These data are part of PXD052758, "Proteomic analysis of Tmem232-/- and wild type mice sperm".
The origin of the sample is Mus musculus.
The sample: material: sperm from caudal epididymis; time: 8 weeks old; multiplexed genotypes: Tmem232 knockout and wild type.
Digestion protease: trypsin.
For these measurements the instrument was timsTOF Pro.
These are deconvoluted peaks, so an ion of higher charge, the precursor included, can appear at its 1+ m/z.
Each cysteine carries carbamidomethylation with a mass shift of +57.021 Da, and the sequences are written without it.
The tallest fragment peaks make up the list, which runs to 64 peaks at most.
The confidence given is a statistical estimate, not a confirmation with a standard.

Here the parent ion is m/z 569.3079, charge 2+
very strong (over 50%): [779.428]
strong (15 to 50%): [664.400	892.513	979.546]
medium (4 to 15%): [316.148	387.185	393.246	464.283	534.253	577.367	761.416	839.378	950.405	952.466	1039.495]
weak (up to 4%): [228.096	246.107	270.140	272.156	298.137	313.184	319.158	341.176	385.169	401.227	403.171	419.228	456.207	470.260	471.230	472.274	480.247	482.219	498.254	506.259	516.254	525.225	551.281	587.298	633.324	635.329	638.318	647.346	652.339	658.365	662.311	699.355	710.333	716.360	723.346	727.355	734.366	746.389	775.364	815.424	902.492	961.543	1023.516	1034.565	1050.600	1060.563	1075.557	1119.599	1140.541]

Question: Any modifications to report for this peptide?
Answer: No, nothing to report.

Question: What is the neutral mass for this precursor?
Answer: 1136.601 Da, found by subtracting 1.00728 from the m/z and multiplying the difference by 2.

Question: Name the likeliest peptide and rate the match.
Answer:
#1 SASIDSLAFVK - 99%

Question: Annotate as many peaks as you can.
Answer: 228.096 [b3-H2O] | 246.107 [b3] | 298.137 [int. SID-H2O] | 316.148 [int. SID] | 341.176 [b4-H2O] | 387.185 [int. ASID] | 393.246 [y3] | 419.228 [int. SLAF] | 456.207 [b5-H2O] | 464.283 [y4] | 577.367 [y5] | 664.400 [y6] | 727.355 [b8-H2O] | 761.416 [y7-H2O] | 779.428 [y7] | 892.513 [y8] | 961.543 [y9-H2O] | 979.546 [y9]

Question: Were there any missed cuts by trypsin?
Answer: Zero missed sites.